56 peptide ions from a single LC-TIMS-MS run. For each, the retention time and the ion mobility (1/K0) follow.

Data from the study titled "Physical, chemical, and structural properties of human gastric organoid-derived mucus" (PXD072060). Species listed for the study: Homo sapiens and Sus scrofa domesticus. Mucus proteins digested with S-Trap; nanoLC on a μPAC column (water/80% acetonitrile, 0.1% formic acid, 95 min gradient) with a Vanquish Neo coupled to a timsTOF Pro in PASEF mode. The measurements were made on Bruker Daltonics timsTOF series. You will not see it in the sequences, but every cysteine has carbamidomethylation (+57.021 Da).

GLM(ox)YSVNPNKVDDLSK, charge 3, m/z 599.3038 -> 1/K0 0.775, RT 34.7 min
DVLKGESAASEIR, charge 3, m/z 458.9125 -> 1/K0 0.769, RT 22.0 min
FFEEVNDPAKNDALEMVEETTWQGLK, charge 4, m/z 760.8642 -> 1/K0 0.913, RT 64.7 min
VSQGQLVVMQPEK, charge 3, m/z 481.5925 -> 1/K0 0.744, RT 26.6 min
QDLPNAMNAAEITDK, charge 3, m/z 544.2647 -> 1/K0 0.804, RT 33.2 min
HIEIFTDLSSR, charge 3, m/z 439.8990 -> 1/K0 0.736, RT 35.6 min
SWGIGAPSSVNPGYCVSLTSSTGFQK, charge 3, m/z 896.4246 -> 1/K0 1.058, RT 50.7 min
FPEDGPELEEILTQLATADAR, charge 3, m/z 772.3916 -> 1/K0 0.962, RT 74.0 min
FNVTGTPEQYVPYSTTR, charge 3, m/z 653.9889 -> 1/K0 0.875, RT 39.7 min
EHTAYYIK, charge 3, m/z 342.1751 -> 1/K0 0.699, RT 12.4 min
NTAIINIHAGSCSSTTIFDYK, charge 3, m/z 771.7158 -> 1/K0 0.879, RT 45.4 min
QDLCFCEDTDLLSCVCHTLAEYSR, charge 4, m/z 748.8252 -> 1/K0 0.909, RT 71.5 min
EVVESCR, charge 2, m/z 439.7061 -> 1/K0 0.778, RT 3.8 min
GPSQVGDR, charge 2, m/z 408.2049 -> 1/K0 0.735, RT 2.5 min
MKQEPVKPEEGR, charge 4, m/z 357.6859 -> 1/K0 0.701, RT 8.4 min
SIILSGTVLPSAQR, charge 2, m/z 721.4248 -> 1/K0 0.965, RT 41.0 min
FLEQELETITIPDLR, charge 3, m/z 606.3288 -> 1/K0 0.873, RT 61.1 min
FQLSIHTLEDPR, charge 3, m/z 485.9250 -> 1/K0 0.774, RT 40.9 min
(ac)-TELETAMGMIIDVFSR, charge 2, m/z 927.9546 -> 1/K0 1.182, RT 93.2 min
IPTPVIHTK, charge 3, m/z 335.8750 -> 1/K0 0.659, RT 20.5 min
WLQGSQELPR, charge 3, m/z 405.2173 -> 1/K0 0.724, RT 28.0 min
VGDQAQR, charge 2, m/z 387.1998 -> 1/K0 0.724, RT 1.7 min
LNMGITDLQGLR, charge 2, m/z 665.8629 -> 1/K0 0.915, RT 44.0 min
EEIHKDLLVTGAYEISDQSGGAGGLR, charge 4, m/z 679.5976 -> 1/K0 0.836, RT 42.6 min
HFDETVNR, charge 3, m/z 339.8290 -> 1/K0 0.697, RT 9.1 min
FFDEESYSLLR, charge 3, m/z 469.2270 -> 1/K0 0.741, RT 43.9 min
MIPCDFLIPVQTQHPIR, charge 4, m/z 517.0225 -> 1/K0 0.781, RT 51.7 min
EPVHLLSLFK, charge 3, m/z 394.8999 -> 1/K0 0.747, RT 47.6 min
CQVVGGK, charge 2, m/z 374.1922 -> 1/K0 0.722, RT 2.7 min
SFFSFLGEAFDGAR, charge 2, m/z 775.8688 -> 1/K0 0.990, RT 70.8 min
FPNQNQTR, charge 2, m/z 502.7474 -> 1/K0 0.804, RT 7.4 min
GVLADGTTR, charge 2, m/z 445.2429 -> 1/K0 0.766, RT 10.0 min
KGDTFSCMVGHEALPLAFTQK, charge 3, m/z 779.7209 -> 1/K0 0.914, RT 49.3 min
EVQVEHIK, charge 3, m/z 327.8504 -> 1/K0 0.652, RT 11.0 min
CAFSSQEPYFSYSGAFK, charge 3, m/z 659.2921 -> 1/K0 0.889, RT 45.3 min
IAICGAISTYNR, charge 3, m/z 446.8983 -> 1/K0 0.735, RT 31.2 min
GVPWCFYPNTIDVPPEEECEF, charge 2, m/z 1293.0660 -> 1/K0 1.247, RT 62.5 min
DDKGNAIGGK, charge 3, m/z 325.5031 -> 1/K0 0.695, RT 2.1 min
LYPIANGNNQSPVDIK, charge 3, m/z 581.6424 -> 1/K0 0.773, RT 34.6 min
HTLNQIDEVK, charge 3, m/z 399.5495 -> 1/K0 0.709, RT 16.5 min
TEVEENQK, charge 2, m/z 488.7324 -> 1/K0 0.802, RT 2.1 min
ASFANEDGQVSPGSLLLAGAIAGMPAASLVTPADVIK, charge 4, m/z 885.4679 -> 1/K0 1.084, RT 78.3 min
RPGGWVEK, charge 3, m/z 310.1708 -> 1/K0 0.629, RT 9.4 min
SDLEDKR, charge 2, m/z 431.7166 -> 1/K0 0.769, RT 2.5 min
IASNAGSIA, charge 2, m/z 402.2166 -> 1/K0 0.718, RT 13.4 min
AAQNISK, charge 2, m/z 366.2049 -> 1/K0 0.724, RT 2.0 min
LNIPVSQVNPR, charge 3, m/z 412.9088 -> 1/K0 0.711, RT 30.3 min
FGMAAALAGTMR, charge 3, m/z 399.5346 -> 1/K0 0.735, RT 39.9 min
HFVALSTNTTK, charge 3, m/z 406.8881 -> 1/K0 0.728, RT 17.8 min
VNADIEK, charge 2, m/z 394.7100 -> 1/K0 0.733, RT 7.8 min
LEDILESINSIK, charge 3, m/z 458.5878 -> 1/K0 0.753, RT 50.5 min
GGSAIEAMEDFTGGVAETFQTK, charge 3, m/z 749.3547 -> 1/K0 0.955, RT 63.8 min
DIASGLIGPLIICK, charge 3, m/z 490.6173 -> 1/K0 0.809, RT 56.4 min
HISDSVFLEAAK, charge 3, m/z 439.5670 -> 1/K0 0.741, RT 31.2 min
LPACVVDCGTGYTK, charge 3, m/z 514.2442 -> 1/K0 0.769, RT 26.7 min
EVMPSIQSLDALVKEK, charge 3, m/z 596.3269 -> 1/K0 0.885, RT 53.2 min